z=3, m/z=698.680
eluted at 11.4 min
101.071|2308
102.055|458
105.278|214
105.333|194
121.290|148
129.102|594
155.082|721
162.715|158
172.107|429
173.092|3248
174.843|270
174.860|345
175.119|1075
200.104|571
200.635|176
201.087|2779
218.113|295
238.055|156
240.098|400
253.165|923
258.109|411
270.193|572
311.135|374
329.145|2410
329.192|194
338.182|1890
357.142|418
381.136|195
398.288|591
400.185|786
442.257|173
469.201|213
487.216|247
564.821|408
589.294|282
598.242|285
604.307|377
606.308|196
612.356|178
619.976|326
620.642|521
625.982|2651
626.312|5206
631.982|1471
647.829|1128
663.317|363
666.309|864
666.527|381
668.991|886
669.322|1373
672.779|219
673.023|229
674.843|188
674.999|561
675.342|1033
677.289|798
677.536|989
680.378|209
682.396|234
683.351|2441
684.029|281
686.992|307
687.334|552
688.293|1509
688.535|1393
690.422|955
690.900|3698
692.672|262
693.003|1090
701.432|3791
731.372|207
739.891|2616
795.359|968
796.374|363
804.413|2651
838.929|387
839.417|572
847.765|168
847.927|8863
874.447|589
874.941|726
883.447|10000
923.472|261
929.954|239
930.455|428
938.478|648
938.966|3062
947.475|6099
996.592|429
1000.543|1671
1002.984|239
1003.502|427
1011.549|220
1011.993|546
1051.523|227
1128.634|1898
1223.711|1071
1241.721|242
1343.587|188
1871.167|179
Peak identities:
| m/z | ion |
|---|---|
| 175.119 | y(1) |
| 338.182 | y(2) |
| 795.359 | y(6) |
| 1051.523 | y(8) |
| 604.307 | y(9)++ |
| 647.829 | y(10)++ |
| 683.351 | y(11)++ |
| 739.891 | y(12)++ |
| 804.413 | y(13)++ |
| 847.927 | y(14)++ |
| 883.447 | y(15)++ |
| 947.475 | y(16)++ |
| 631.982 | y(16)+++ |
| 1011.993 | y(17)++ |
| 674.999 | y(17)+++ |
| 201.087 | b(2) |
| 329.145 | b(3) |
| 400.185 | b(4) |
| 487.216 | b(5) |
| 731.372 | y(12)-NH3++ |
| 838.929 | y(14)-H2O++ |
| 839.417 | y(14)-NH3++ |
| 874.447 | y(15)-H2O++ |
| 874.941 | y(15)-NH3++ |
| 938.478 | y(16)-H2O++ |
| 938.966 | y(16)-NH3++ |
| 1002.984 | y(17)-H2O++ |
| 311.135 | b(3)-H2O |
| 469.201 | b(5)-H2O |
| 598.242 | b(6)-H2O |
| 173.092 | a(2) |
| 692.672 | precursor-H2O+++ |
| 693.003 | precursor-NH3+++ |
| 172.107 | internal-QA-CO |
| 200.104 | internal-QA |
| 240.098 | internal-EQ-H2O |
| 258.109 | internal-EQ |
| 101.071 | immonium Q |
| 102.055 | immonium E |
Hits:
1. AEQASELASRQKEQAEYR: very strong, 99%
Formula: C86H140N28O33 | Calculated mass: 2093.0138 Da | Share of listed intensity explained: 59% | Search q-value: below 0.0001 | Protein's organism: Akkermansia muciniphila
Looks chimeric with: LRKPSDSVIVQR, charge 2, m/z 699.41; its peaks: b(2) 270.193, b(3) 398.288, y(6) 701.432, y(9) 1000.543, y(10) 1128.634, b(11) 1223.711

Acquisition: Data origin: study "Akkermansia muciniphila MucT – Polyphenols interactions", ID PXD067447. The sample was taken from Akkermansia muciniphila ATCC BAA-835. Sample conditions: strain: MucT (ATCC BAA-835); material: cells; medium: basal medium; treatment: vehicle control; time: 12 h. Digested with trypsin. Fragmentation: HCD; instrument: Orbitrap Exploris 480.